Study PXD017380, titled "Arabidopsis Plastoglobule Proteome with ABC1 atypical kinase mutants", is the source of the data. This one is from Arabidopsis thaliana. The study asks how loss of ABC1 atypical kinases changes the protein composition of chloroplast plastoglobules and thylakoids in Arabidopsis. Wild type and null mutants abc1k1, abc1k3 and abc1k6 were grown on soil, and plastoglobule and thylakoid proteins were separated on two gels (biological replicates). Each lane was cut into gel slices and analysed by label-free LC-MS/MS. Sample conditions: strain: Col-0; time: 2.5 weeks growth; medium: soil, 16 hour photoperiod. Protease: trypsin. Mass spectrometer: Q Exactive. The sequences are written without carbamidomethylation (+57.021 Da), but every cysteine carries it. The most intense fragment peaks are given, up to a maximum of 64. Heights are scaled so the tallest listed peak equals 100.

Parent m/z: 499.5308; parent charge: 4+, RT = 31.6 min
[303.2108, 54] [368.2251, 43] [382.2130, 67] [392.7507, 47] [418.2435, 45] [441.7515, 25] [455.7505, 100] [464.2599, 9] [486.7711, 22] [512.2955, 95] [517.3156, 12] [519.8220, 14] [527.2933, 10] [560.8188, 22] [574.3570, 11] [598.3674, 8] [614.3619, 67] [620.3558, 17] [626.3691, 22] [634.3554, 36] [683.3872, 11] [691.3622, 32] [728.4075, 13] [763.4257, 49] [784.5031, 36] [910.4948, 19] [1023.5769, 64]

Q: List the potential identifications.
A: AGIREVHFLPFNPVDKR
Estimated probability: 99%

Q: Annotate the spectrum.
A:
b8^2	455.7505
b9^2	512.2955
y5	614.3619
b7^2	382.2130
b9	1023.5769
y2	303.2108
b7	763.4257
y3	418.2435
b11^2	634.3554
b12^2	691.3622
b6	626.3691
b10^2	560.8188
y8^2	486.7711
b8	910.4948
y6	728.4075
y4	517.3156
b5	527.2933
a6	598.3674

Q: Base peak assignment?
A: Peak at m/z 455.7505, assigned b8^2: the first 8 residues (AGIREVHF), charge 2+.

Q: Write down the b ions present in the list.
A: b5, b6, b7, b8, b9, b10, b11 and b12.

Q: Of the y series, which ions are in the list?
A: y2, y3, y4, y5, y6 and y8.

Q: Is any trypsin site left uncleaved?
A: 2 in total, after R4 and K16.